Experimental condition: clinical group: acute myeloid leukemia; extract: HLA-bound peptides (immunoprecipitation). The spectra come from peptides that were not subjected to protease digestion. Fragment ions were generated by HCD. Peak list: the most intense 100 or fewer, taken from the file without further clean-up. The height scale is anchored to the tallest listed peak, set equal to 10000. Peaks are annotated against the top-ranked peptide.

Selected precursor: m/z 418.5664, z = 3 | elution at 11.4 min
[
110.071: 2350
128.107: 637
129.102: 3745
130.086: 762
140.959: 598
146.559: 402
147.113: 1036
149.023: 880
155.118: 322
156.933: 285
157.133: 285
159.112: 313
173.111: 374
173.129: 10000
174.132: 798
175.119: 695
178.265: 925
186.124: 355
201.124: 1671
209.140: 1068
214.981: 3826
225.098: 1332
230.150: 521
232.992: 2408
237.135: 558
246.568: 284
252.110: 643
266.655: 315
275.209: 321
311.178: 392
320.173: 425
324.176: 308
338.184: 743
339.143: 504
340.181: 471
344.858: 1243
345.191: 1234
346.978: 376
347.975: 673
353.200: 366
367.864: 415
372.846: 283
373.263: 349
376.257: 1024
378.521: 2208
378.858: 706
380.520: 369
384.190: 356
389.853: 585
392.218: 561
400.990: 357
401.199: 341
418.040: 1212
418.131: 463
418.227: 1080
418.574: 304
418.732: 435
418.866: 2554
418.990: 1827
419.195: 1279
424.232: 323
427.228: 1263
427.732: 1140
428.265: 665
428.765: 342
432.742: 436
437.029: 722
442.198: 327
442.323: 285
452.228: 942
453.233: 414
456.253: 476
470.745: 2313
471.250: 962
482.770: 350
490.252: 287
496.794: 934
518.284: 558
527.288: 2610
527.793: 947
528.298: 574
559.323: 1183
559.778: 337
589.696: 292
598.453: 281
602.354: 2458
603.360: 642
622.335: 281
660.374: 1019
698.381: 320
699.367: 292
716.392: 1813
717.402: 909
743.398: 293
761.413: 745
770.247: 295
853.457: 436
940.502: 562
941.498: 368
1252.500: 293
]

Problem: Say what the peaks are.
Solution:
110.071 → imm(H)
129.102 → y1-H2O+
130.086 → y1-NH3+
147.113 → y1+
173.129 → a2+
174.132 → a2+ 13C
201.124 → b2+
275.209 → y2+
320.173 → internal ISH-H2O
338.184 → internal ISH
339.143 → internal SHN
376.257 → y3+
427.228 → y7++
427.732 → y7++ 13C
452.228 → internal ISHN
453.233 → internal ISHN 13C
470.745 → y8++
471.250 → y8++ 13C
490.252 → b9++
518.284 → y9-H2O++
527.288 → y9++
527.793 → y9++ 13C
528.298 → y9++ 13C2
602.354 → y5+
603.360 → y5+ 13C
698.381 → y6-H2O+
699.367 → y6-NH3+
716.392 → y6+
853.457 → y7+

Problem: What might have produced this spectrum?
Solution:
1. TVISHNPETKK | very high

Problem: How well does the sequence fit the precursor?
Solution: Theoretical m/z 418.5665; mass error -0.1 ppm.

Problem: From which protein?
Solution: Large ribosomal subunit protein uL2 (RPL8, P62917), residues 135 to 145.

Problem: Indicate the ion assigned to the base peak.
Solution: m/z 173.129: a2+, the first 2 residues (TV), charge 1+, minus CO.

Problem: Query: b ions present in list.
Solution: b2 and b9.